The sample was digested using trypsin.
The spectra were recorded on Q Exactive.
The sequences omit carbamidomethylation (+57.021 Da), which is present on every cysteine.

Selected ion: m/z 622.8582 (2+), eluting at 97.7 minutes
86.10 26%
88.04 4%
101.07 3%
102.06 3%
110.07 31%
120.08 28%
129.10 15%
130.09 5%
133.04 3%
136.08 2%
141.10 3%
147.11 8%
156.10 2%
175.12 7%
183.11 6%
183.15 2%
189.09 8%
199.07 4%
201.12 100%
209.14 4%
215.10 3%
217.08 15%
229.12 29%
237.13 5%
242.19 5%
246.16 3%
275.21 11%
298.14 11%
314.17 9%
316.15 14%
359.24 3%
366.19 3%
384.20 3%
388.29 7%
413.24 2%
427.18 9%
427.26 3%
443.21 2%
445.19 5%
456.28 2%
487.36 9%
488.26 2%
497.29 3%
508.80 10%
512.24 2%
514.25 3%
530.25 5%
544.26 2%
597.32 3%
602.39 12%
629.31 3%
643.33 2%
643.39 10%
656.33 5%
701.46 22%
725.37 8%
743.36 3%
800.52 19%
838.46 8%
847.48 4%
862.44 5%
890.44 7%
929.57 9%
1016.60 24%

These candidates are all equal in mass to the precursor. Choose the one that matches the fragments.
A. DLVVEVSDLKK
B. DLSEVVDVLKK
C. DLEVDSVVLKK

Final answer: B, DLSEVVDVLKK. How many b and y ions does each candidate match? 7 for A, 15 for B and 7 for C.

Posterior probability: 99%
Peak annotations: 147.11 y1; 275.21 y2; 388.29 y3; 487.36 y4; 602.39 y5; 701.46 y6; 800.52 y7; 929.57 y8; 1016.60 y9; 508.80 y9^2+; 229.12 b2; 316.15 b3; 445.19 b4; 544.26 b5; 643.33 b6; 129.10 y1-H2O; 130.09 y1-NH3; 456.28 y8-H2O^2+; 298.14 b3-H2O; 427.18 b4-H2O; 88.04 a1; 201.12 a2; 189.09 int SE-CO; 199.07 int SE-H2O; 215.10 int VD; 217.08 int SE; 242.19 int LK; 314.17 int VVD; 413.24 int VVDV; 427.26 int VDVL; 443.21 int EVVD; 86.10 Imm-L/I; 102.06 Imm-E